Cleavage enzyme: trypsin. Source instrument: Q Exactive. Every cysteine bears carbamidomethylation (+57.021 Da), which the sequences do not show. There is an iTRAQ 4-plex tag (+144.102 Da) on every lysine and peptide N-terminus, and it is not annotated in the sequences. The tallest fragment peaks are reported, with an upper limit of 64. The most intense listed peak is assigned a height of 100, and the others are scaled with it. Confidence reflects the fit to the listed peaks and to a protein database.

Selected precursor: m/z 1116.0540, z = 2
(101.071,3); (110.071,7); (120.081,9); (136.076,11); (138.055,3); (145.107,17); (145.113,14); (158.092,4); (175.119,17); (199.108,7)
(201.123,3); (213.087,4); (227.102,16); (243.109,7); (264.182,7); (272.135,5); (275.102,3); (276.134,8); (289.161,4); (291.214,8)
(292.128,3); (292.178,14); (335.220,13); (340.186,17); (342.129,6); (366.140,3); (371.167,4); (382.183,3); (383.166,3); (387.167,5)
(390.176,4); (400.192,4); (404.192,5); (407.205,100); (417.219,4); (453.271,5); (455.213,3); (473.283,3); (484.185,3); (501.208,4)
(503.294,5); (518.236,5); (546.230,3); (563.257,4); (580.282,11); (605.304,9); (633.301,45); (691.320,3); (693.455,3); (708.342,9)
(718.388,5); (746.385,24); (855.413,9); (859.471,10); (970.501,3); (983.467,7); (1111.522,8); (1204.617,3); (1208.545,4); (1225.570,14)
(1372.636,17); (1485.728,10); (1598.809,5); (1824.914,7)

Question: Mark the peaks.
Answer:
* 175.12 = y1+
* 289.16 = y2+
* 417.22 = y3+
* 580.28 = y4+
* 708.34 = y5+
* 855.41 = y6+
* 983.47 = y7+
* 1111.52 = y8+
* 1225.57 = y9+
* 1372.64 = y10+
* 1485.73 = y11+
* 1598.81 = y12+
* 1824.91 = y14+
* 292.18 = b1+
* 407.21 = b2+
* 633.30 = b4+
* 746.39 = b5+
* 859.47 = b6+
* 158.09 = y1-NH3+
* 272.14 = y2-NH3+
* 400.19 = y3-NH3+
* 563.26 = y4-NH3+
* 691.32 = y5-NH3+
* 1208.55 = y9-NH3+
* 264.18 = a1+
* 605.30 = a4+
* 718.39 = a5+
* 199.11 = PE-CO internal
* 213.09 = DP internal
* 227.10 = PE internal
* 243.11 = NQ internal
* 276.13 = QF internal
* 292.13 = QY internal
* 340.19 = PEL internal
* 342.13 = DPE internal
* 371.17 = NQQ internal
* 390.18 = FNQ internal
* 404.19 = QQF internal
* 453.27 = PELL internal
* 455.21 = DPEL internal
* 518.24 = FNQQ internal
* 101.07 = immonium Q
* 120.08 = immonium F
* 136.08 = immonium Y

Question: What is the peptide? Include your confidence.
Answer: FDPELLFNQQFQYQNR (99%)

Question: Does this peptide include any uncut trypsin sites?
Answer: No missed cleavages.

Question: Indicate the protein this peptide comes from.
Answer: Prostaglandin G/H synthase 2 (Ptgs2, Q05769), residues 347 to 362.

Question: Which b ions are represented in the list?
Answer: b1, b2, b4, b5 and b6.